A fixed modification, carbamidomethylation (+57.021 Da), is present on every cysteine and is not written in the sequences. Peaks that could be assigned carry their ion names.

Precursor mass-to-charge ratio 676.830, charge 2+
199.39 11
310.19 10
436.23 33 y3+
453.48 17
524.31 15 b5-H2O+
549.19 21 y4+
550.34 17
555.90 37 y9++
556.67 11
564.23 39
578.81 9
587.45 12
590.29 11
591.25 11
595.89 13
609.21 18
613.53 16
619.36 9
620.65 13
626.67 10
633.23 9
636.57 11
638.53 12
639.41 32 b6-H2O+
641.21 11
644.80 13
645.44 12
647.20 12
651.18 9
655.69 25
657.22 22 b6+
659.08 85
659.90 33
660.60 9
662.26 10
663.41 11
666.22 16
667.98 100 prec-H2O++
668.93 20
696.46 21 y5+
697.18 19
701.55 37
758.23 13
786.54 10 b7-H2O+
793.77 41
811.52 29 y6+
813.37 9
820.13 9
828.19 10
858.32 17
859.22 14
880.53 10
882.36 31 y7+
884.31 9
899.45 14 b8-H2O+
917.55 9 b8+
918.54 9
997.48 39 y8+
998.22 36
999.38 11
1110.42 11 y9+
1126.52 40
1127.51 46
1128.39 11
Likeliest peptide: ELIDADFIM(+15.99)NR [confident]
Backbone bonds with an ion: 7 of 10
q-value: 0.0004
Protein: Uncharacterized protein (KP509_34G055000, A0A8T2QK62)
Neutral mass: 1351.645 Da
Residues the ladder does not order: E1-L2, M9-R11

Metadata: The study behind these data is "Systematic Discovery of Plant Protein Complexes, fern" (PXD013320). The biological material was derived from Ceratopteris richardii. Sample conditions: run type: fraction series; material: frond extract; extract: native extract, size exclusion chromatography. Protease used: trypsin. For these measurements the instrument was Orbitrap Fusion. Expect fragment mass errors of up to 0.5 m/z.